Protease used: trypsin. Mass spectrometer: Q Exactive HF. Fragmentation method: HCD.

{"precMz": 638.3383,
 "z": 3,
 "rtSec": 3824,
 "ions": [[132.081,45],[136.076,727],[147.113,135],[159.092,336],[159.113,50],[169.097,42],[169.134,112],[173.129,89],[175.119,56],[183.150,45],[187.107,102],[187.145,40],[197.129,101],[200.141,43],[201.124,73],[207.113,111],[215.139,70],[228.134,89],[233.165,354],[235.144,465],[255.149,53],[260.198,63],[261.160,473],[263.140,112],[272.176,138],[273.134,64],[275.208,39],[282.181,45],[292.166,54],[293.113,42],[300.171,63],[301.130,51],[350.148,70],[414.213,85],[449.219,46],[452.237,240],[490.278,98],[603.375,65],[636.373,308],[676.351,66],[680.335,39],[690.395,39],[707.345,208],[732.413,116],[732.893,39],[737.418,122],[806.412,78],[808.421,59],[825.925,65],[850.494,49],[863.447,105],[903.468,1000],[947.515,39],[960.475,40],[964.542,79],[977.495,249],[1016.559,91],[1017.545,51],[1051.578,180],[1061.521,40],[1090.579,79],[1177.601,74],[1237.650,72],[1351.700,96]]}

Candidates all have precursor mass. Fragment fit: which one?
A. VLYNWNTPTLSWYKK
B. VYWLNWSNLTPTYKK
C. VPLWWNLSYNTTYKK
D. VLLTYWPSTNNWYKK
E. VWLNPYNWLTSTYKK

The answer is B, VYWLNWSNLTPTYKK.

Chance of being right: 99%
Interpreted peaks: 136.076 = Imm-Y | 147.113 = y1+ | 159.092 = Imm-W | 187.145 = int(LT-CO) | 197.129 = int(LT-H2O) | 200.141 = int(LN-CO) | 215.139 = int(LT) | 228.134 = int(LN) | 235.144 = a2+ | 261.160 = y4-H2O++ | 263.140 = b2+ | 272.176 = int(WL-CO) | 273.134 = int(NW-CO) | 275.208 = y2+ | 292.166 = int(YK) | 300.171 = int(WL) | 301.130 = int(NW) | 350.148 = int(YW) | 414.213 = int(WLN) | 449.219 = b3+ | 636.373 = y5+ | 676.351 = b5+ | 732.893 = y12++ | 737.418 = y6+ | 825.925 = y13++ | 850.494 = y7+ | 947.515 = y8-NH3+ | 964.542 = y8+ | 1051.578 = y9+ | 1237.650 = y10+ | 1351.700 = y11+